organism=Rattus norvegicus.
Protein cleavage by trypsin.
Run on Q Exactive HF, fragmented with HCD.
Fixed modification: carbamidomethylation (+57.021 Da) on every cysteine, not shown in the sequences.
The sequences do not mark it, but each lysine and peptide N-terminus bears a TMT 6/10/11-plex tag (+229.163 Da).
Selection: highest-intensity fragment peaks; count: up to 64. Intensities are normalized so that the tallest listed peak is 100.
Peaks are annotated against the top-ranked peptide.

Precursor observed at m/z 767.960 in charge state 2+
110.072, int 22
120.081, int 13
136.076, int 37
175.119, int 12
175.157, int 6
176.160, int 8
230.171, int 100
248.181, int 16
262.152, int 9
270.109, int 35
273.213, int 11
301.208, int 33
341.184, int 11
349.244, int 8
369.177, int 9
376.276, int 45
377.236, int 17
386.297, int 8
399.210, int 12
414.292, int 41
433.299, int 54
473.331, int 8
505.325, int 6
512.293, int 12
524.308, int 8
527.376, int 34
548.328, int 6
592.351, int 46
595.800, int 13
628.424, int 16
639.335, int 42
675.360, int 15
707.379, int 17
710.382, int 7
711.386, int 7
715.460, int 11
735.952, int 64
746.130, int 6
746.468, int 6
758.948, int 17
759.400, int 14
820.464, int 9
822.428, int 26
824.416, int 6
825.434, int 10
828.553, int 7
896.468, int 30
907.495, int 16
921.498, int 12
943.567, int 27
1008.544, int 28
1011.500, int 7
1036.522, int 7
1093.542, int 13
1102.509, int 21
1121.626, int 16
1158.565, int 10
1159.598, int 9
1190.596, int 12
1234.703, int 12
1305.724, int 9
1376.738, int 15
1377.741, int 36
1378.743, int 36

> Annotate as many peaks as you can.
230.171 cleaved tag, 273.213 a_1, 301.208 b_1, 376.276 y_1, 386.297 a_2, 414.292 b_2, 505.325 y_2, 527.376 b_3, 592.351 y_3, 628.424 b_4, 707.379 y_4, 715.460 b_5, 758.948 parent-H2O^2, 820.464 y_5, 907.495 y_6, 943.567 b_7, 1008.544 y_7, 1121.626 y_8, 1234.703 y_9

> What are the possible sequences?
ALLTSIDSEK
Certainty: firm, 99%
Lower-ranked matches: none

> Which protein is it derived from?
Secretogranin-3 (Scg3, P47868), residues 285 to 294.